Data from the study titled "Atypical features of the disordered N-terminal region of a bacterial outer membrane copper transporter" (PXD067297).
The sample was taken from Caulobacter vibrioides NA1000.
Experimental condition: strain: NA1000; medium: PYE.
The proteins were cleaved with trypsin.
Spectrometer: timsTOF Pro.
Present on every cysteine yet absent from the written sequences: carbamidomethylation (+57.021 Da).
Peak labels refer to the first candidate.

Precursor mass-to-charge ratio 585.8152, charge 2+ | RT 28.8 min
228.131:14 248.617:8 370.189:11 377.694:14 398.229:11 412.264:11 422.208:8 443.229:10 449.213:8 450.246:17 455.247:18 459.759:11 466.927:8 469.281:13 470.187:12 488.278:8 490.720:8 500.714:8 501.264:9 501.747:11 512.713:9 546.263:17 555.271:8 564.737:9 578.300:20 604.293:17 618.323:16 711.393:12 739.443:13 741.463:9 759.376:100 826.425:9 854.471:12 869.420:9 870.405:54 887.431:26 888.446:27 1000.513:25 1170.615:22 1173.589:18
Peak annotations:
y5	546.263
y8 +GVG	759.376
y9 +Q	887.431
y10 +I	1000.513
b5	469.281
b10++	459.759
y9-NH3	870.405
precursor	1170.615
internal VGA	228.131
Candidate peptides:
- VAIQGVGHVGAY (0.99)
Formula: C53H83N15O15
Calculated mass: 1169.6193 Da
Error: -3.0 ppm
Share of listed intensity explained: 43%
Bond coverage: 6 of 11
Protein match: Glutamate dehydrogenase/leucine dehydrogenase (CCNA_02164, A0A0H3CBC2)
Location: 175-186
Species: Caulobacter vibrioides
Neutral mass: 1169.616 Da
Peptide ends: one end was not made by the enzyme